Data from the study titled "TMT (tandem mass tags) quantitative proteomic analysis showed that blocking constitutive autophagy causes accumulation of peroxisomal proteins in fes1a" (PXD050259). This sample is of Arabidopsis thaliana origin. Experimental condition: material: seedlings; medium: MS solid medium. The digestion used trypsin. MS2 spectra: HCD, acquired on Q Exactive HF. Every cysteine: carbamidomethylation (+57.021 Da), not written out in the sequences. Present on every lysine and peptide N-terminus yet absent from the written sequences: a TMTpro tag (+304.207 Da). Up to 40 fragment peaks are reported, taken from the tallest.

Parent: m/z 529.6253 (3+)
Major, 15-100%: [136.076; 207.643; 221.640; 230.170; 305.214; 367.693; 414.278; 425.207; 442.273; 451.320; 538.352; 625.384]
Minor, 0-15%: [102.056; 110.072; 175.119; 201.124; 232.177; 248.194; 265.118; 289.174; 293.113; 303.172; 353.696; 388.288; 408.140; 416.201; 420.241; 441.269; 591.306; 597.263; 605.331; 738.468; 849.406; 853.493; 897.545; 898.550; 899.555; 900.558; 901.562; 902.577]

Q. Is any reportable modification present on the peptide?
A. No, there is none to report.

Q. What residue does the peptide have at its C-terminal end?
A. Lysine, written K.

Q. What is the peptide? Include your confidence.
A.
#1 HYEDLSSK (firm, 99%)

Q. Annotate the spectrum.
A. imm(E) = 102.06, imm(H) = 110.07, imm(Y) = 136.08, int. LS = 201.12, b1++ = 221.64, int. YE-CO = 265.12, int. YE = 293.11, b2++ = 303.17, tag ion = 305.21, b3++ = 367.69, int. YED = 408.14, a1 = 414.28, b4-H2O++ = 416.20, b4++ = 425.21, b1 = 442.27, y1 = 451.32, y2 = 538.35, b2 = 605.33, y3 = 625.38, y4 = 738.47, b4 = 849.41, y5 = 853.49